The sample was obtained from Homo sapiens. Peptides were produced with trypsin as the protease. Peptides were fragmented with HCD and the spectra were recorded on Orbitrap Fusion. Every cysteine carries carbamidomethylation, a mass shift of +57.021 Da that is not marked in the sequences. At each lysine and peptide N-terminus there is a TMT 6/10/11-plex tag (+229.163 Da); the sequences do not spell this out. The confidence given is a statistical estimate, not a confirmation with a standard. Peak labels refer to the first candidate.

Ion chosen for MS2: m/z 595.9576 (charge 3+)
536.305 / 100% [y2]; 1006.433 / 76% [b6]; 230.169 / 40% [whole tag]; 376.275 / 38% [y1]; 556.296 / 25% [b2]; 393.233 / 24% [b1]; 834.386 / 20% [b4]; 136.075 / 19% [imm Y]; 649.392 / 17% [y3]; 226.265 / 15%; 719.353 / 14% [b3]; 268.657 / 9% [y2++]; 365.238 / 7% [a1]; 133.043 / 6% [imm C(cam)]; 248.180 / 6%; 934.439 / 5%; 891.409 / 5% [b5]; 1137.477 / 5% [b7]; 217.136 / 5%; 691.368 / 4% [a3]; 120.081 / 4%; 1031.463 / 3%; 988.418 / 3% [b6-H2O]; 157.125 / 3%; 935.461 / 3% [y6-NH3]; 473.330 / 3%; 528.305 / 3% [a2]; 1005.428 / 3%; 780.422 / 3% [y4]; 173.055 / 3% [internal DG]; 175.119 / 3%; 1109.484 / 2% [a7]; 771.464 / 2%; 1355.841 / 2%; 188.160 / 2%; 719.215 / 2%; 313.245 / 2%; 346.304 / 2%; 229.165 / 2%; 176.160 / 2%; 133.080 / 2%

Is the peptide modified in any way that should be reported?
None.

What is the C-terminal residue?
Residue: lysine (K).

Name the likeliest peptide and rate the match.
YYYDGDMICK
Reliability: confident, 99%
Could also be: none

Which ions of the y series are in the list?
y1, y2, y3 and y4.

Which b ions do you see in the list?
b1, b2, b3, b4, b5, b6 and b7.

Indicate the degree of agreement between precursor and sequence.
Error -0.5 ppm vs. calculated m/z 595.9579.

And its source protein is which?
GA-binding protein alpha chain (GABPA, Q06546), residues 380 to 389.